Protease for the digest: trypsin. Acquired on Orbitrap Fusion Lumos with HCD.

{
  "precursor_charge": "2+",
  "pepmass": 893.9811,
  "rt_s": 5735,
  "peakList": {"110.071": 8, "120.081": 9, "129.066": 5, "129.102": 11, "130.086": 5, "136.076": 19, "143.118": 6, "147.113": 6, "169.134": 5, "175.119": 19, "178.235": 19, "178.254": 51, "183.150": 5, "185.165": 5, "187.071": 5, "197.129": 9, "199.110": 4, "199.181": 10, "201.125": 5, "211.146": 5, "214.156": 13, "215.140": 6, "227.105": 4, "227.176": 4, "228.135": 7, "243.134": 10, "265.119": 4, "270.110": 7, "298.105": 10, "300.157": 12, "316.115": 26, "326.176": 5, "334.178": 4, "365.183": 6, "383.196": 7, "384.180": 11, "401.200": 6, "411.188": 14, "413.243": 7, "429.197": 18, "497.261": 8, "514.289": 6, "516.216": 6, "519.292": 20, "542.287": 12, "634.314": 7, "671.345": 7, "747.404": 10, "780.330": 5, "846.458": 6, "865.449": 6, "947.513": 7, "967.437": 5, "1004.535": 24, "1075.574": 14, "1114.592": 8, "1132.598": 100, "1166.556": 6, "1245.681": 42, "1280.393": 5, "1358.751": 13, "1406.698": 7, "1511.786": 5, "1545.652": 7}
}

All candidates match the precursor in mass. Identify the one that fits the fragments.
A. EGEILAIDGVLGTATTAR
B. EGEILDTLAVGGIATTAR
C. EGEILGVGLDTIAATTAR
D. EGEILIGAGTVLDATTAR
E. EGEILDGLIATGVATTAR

It is D, EGEILIGAGTVLDATTAR.

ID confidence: 99%
Labelled peaks: internal GA at 129.066; y(1) at 175.119; b(2) at 187.071; internal IL-CO at 199.181; internal TV at 201.125; internal EI-CO at 215.140; internal IL at 227.176; internal EI at 243.134; b(3)-H2O at 298.105; internal GEI at 300.157; b(3) at 316.115; a(4) at 401.200; b(4)-H2O at 411.188; b(4) at 429.197; a(5) at 514.289; y(5) at 519.292; b(5) at 542.287; y(6) at 634.314; y(7) at 747.404; y(8) at 846.458; y(9) at 947.513; y(10) at 1004.535; y(11) at 1075.574; y(12)-H2O at 1114.592; y(12) at 1132.598; y(13) at 1245.681; y(14) at 1358.751